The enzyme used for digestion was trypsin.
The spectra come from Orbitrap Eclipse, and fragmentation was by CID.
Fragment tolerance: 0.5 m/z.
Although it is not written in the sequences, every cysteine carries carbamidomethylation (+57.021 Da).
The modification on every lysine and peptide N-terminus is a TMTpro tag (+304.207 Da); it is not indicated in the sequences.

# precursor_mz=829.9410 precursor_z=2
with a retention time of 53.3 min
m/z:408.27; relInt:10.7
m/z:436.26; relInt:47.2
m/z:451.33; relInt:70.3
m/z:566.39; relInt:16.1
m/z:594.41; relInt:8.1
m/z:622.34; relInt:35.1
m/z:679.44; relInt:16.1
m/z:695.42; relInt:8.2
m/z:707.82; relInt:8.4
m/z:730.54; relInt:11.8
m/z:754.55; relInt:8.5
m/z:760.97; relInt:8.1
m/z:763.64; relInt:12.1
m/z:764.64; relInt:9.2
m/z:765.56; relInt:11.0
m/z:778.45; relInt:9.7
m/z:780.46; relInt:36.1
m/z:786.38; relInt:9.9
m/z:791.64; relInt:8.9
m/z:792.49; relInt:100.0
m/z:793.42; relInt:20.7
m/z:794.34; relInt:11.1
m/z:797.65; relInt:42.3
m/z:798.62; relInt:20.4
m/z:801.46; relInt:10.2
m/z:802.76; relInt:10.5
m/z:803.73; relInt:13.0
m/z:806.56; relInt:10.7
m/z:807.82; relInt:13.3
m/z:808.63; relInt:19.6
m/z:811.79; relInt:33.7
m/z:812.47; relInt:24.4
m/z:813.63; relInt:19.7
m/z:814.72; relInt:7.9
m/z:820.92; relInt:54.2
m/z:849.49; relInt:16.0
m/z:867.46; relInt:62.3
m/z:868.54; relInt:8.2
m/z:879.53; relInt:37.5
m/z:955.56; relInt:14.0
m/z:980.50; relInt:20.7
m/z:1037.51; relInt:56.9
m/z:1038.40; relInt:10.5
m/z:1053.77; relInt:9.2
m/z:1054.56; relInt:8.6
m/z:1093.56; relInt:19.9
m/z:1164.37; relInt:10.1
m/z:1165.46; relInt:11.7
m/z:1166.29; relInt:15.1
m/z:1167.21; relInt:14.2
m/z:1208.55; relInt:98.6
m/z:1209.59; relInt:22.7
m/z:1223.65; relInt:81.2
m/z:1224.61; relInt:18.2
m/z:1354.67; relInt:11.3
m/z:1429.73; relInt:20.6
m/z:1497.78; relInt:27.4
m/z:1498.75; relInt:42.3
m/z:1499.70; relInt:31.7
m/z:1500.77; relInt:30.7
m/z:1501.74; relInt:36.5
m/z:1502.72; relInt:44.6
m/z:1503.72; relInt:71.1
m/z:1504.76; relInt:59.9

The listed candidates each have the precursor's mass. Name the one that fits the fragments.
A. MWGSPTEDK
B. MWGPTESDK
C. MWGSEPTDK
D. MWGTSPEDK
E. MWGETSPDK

D, namely MWGTSPEDK.

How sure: near certain
Peak assignments:
451.33	y1 +K
566.39	y2 +D
695.42	y3 +E
792.49	y4 +P
879.53	y5 +S
980.50	y6 +T
1037.51	y7 +G
1223.65	y8 +W
436.26	b1 +M
622.34	b2 +W
679.44	b3 +G
780.46	b4 +T
867.46	b5 +S
1093.56	b7 +PE
1208.55	b8 +D
849.49	b5-H2O
408.27	a1
594.41	a2
820.92	parent-H2O^2
793.42	y4+i
868.54	b5+i
1038.40	y7+i
1209.59	b8+i
1224.61	y8+i